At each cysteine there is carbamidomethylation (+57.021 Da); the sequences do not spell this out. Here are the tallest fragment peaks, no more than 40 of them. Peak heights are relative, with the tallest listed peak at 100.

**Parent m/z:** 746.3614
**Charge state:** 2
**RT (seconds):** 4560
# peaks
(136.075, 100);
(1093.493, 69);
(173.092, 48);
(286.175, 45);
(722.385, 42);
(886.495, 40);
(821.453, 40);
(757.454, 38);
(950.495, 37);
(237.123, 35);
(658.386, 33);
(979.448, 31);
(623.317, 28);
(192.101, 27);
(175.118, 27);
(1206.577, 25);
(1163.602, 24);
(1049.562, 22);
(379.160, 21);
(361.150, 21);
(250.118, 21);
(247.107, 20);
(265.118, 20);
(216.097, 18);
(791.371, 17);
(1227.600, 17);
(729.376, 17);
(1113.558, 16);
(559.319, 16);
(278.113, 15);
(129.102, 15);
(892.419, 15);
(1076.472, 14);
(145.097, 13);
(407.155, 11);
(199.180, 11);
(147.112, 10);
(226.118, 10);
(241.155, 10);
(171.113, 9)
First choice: YTNYEVVTM[Oxidation]VTR
Reliability: near certain
Modified residues: oxidation on M9
Theoretical neutral mass: 1490.7075 Da
Bond coverage: 7 of 11
Protein match: Tyrosine-protein kinase Tec (TEC, P42680)
Protein positions: 569-580
Measured neutral mass: 1490.708 Da
Matched peaks:
- 136.08: imm Y
- 175.12: y1
- 216.10: int(TN)
- 237.12: a2
- 247.11: b2-H2O
- 250.12: int(NY-CO)
- 265.12: b2
- 278.11: int(NY)
- 361.15: b3-H2O
- 379.16: b3
- 407.16: int(NYE)
- 559.32: y5-CH4SO
- 623.32: y5
- 658.39: y6-CH4SO
- 722.39: y6
- 757.45: y7-CH4SO
- 821.45: y7
- 886.50: y8-CH4SO
- 950.50: y8
- 1049.56: y9-CH4SO
- 1113.56: y9
- 1163.60: y10-CH4SO
- 1227.60: y10
Likely also present: TALINSTGEEVAMR [z=2] - b2 173.09, b3 286.18, y7 791.37, y8 892.42, y9 979.45, y10 1093.49, y11 1206.58

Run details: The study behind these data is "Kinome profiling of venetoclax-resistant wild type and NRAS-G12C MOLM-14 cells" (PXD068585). Sample species: Homo sapiens. Experimental condition: strain: MOLM-14; material: cells; genotype: NRAS G12C; extract: multiplexed kinase inhibitor bead enrichment. Peptides were produced with trypsin as the protease. Acquisition: HCD on Q Exactive HF.